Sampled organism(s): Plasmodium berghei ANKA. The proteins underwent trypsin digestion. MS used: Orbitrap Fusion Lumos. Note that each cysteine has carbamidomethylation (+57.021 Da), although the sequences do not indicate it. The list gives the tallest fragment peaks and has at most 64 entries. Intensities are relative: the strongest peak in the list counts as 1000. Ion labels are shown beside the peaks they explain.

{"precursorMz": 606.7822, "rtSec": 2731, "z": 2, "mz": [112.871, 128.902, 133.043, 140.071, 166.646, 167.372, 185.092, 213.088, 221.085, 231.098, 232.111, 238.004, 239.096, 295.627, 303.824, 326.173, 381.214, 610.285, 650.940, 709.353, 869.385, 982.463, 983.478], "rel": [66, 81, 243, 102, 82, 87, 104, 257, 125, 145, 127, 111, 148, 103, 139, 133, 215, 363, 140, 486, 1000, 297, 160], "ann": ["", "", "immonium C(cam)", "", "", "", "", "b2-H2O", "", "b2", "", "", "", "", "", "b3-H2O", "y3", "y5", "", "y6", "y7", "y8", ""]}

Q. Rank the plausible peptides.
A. ETICVNDSFK, confident

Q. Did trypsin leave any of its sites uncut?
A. No, none.

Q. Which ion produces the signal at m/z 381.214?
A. mz=381.214; ion=y3; description=the last 3 residues (SFK), charge 1+